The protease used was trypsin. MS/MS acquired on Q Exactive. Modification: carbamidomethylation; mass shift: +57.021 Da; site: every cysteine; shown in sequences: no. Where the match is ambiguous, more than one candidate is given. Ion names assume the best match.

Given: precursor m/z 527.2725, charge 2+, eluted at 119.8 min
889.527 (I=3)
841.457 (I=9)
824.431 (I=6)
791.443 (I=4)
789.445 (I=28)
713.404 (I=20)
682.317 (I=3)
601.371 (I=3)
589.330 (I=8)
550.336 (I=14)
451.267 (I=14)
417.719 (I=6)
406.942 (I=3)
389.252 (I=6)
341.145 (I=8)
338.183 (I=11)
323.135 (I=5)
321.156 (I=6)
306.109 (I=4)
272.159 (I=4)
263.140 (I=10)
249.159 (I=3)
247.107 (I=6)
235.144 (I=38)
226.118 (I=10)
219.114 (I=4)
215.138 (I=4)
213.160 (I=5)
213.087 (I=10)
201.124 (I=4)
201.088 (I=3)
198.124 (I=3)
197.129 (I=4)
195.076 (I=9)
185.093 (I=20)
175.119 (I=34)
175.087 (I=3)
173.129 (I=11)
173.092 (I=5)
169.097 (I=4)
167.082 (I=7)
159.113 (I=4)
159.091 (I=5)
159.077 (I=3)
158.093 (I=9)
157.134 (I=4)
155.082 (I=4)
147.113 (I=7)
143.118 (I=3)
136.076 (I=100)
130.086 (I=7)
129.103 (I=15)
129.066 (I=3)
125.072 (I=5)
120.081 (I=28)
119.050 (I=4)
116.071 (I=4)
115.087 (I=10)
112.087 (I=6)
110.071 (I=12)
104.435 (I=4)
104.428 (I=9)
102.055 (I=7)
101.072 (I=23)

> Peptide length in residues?
Its length is 8 residues.

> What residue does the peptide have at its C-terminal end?
Arginine (R).

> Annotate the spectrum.
175.12 is y(1) +R, 338.18 is y(2) +Y, 451.27 is y(3) +L, 550.34 is y(4) +V, 713.40 is y(5) +Y, 841.46 is y(6) +Q, 213.09 is b(2) +DP, 341.15 is b(3) +Q, 158.09 is y(1)-NH3, 321.16 is y(2)-NH3, 824.43 is y(6)-NH3, 195.08 is b(2)-H2O, 323.14 is b(3)-H2O, 185.09 is a(2), 198.12 is internal PQ-CO, 213.16 is internal VL, 226.12 is internal PQ, 235.14 is internal YV-CO, 263.14 is internal YV, 101.07 is Imm-Q, 112.09 is Imm-R-NH3, 136.08 is Imm-Y

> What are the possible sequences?
DPQYVLYR (99%)

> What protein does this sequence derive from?
Formyl transferase (wbmR, A0A0H3LGG1), residues 183 to 190.